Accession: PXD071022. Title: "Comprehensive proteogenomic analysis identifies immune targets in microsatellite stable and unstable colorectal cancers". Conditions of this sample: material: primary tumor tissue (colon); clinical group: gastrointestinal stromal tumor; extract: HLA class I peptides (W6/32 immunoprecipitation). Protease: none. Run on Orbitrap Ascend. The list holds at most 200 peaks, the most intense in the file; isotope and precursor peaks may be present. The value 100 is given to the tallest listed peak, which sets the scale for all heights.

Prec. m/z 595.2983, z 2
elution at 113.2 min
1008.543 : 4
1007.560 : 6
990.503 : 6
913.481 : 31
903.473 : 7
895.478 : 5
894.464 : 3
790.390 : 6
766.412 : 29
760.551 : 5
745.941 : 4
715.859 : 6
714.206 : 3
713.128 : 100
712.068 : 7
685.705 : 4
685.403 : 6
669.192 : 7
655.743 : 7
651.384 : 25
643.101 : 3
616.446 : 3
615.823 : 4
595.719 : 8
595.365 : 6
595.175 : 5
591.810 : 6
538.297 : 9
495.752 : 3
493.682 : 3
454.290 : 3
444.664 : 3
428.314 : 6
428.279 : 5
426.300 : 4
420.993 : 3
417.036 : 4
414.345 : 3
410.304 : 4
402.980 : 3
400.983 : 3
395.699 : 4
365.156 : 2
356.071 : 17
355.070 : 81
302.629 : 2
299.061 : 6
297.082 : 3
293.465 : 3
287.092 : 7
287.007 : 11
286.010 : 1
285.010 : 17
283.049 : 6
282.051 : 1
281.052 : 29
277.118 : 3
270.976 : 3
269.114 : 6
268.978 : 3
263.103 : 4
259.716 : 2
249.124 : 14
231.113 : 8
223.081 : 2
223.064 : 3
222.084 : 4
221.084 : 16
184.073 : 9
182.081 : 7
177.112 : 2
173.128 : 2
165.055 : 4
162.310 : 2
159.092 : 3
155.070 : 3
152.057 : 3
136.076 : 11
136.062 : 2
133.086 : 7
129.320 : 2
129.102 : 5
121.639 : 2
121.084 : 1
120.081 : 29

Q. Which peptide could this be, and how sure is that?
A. EFFDLRLSY (firm)

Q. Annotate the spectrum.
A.
- 913.481: y7
- 120.081: immonium F
- 766.412: y6
- 651.384: y5
- 249.124: a2
- 136.076: immonium Y
- 538.297: y4
- 182.081: y1
- 903.473: b7-H2O
- 269.114: y2
- 990.503: b8-H2O
- 790.390: b6-H2O
- 895.478: y7-H2O
- 395.699: b6-H2O(2+)
- 495.752: b8-H2O(2+)
- 277.118: b2
- 121.084: immonium F 13C

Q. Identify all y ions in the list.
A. y1, y2, y4, y5, y6 and y7.